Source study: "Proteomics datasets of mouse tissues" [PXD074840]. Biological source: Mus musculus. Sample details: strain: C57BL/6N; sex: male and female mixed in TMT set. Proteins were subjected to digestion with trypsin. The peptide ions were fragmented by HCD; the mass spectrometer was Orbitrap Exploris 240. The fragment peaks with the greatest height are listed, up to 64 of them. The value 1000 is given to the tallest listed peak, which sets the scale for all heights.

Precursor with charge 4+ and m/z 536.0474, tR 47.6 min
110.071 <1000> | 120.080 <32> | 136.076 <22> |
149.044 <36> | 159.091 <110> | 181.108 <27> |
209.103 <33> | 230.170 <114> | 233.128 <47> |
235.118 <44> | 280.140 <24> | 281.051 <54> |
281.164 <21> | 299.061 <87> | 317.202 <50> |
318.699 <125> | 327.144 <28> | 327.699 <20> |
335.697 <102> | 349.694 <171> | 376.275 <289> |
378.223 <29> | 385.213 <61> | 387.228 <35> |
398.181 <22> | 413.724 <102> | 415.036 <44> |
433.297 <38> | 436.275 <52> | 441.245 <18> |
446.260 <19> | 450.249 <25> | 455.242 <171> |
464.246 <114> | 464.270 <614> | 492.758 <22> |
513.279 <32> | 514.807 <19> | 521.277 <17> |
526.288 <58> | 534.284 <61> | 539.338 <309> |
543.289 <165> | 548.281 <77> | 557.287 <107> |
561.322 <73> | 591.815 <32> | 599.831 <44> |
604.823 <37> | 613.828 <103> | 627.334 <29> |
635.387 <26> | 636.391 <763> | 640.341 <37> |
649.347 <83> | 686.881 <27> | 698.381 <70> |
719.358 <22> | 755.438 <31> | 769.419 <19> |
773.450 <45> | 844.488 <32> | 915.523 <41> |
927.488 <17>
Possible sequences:
* [+229.1629]-SFPHAGTWLAAHPYK[+229.1629], very strong, 99%
Mods: a TMT 6/10/11-plex tag on the N-terminus and a TMT 6/10/11-plex tag on K15
Chemical formula: C97[13C]8H151N23[15N]2O23
Monoisotopic mass: 2140.1624 Da
Mass error: -0.9 ppm
Protein: Sushi domain-containing protein 2 (Susd2, Q9DBX3)
Position in protein: 134-148
Residues whose order the peaks leave open: none
Peaks accounted for: 376.275 is y1+ | 539.338 is y2+ | 636.391 is y3+ | 318.699 is y3++ | 773.450 is y4+ | 387.228 is y4++ | 844.488 is y5+ | 915.523 is y6+ | 514.807 is y7++ | 686.881 is y10++ | 317.202 is b1+ | 464.270 is b2+ | 561.322 is b3+ | 698.381 is b4+ | 349.694 is b4++ | 769.419 is b5+ | 385.213 is b5++ | 413.724 is b6++ | 927.488 is b7+ | 464.246 is b7++ | 557.287 is b8++ | 613.828 is b9++ | 649.347 is b10++ | 755.438 is y4-H2O+ | 446.260 is b2-H2O+ | 455.242 is b7-H2O++ | 548.281 is b8-H2O++ | 604.823 is b9-H2O++ | 640.341 is b10-H2O++ | 436.275 is a2+ | 181.108 is int HA-CO | 209.103 is int HA | 235.118 is int PH | 280.140 is int AAH | 398.181 is int HPY | 110.071 is imm(H) | 120.080 is imm(F) | 136.076 is imm(Y) | 159.091 is imm(W) | 230.170 is whole tag